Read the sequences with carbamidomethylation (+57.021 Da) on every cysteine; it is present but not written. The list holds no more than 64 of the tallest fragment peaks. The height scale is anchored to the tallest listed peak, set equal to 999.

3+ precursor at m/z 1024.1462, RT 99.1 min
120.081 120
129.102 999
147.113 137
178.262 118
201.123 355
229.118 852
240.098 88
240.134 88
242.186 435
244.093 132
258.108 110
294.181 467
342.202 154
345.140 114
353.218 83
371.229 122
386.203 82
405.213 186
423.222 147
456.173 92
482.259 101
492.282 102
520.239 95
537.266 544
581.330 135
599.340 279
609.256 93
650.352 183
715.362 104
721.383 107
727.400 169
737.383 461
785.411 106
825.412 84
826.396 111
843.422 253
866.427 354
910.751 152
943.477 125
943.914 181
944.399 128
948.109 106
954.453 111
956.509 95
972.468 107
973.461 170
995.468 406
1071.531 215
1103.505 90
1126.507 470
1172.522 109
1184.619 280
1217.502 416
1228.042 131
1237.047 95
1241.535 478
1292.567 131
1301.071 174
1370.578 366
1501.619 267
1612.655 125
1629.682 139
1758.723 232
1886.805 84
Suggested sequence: VELKEQSEQLKEQMEDMEESINEFK
Assignment confidence: high
Runners-up: nothing close
Theoretical neutral mass: 3069.4158 Da; Precursor mass error: +0.3 ppm; Protein: Structural maintenance of chromosomes protein 4 (SMC4, Q12267); Residues the ladder does not order: V1-E2, S7-E8
Annotation: 129.10 = y1-H2O | 229.12 = b2 | 537.27 = y4 | 1241.54 = y10 | 1126.51 = y9 | 294.18 = y2 | 737.38 = y6 | 242.19 = internal-LK | 995.47 = y8 | 1370.58 = y11 | 201.12 = a2 | 866.43 = y7 | 1184.62 = b10 | 599.34 = b5 | 1501.62 = y12 | 1758.72 = y14 | 1071.53 = b9 | 405.21 = y3-H2O | 650.35 = y5 | 943.91 = y15++ | 1301.07 = y21++ | 727.40 = b6 | 342.20 = b3 | 423.22 = y3 | 1629.68 = y13 | 147.11 = y1 | 581.33 = b5-H2O | 244.09 = internal-NE | 1292.57 = y21-NH3++ | 1228.04 = y20-NH3++ | 943.48 = b8 | 1612.66 = y13-NH3 | 371.23 = internal-ELK | 120.08 = Imm-F | 345.14 = internal-EQS | 258.11 = internal-EQ | 1172.52 = y19++ | 721.38 = b12++ | 948.11 = y23+++ | 785.41 = b13++ | 520.24 = y4-NH3 | 240.10 = internal-EQ-H2O | 1886.81 = y15 | 353.22 = internal-ELK-H2O | 386.20 = internal-KEQ

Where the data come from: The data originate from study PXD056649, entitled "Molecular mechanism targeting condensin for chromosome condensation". Sample source (organism): Saccharomyces cerevisiae. Digestion was done with trypsin. Analysis was carried out on Orbitrap Fusion Lumos.